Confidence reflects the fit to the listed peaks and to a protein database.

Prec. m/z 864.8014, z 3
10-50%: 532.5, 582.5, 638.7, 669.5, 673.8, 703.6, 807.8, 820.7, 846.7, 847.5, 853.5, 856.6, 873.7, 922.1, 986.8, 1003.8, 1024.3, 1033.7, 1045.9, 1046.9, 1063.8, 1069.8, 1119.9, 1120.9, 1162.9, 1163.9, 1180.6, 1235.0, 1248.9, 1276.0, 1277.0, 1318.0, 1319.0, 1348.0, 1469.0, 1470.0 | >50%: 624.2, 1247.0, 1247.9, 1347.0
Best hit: RGAAGLFFNEVLAPYLGIPKDESK
Est. probability: 0.90
PTMs: none | Elemental formula: C120H186N30O34 | Calculated mass: 2591.3748 Da | Bond coverage: 8 of 23 | Measured neutral mass: 2591.382 Da
What each peak is:
* 703.6 = y6
* 873.7 = y8
* 986.8 = y9
* 1247.0 = y11
* 624.2 = y11(2+)
* 1318.0 = y12
* 820.7 = b8
* 1063.8 = b10
* 532.5 = b10(2+)
* 1162.9 = b11
* 1276.0 = b12
* 638.7 = b12(2+)
* 1347.0 = b13
* 856.6 = y8-NH3
* 1163.9 = b11 13C
* 1247.9 = y11 13C
* 1277.0 = b12 13C
* 1348.0 = b13 13C

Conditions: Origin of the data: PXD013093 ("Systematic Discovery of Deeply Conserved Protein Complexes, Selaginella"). The material is from Selaginella moellendorffii. Experimental condition: run type: fraction series; material: green tissue; extract: native protein extract, size exclusion chromatography; fraction: SEC fraction 26. Proteins were digested with trypsin. Analysis was carried out on Orbitrap Fusion Lumos. Expect fragment mass errors of up to 0.5 m/z.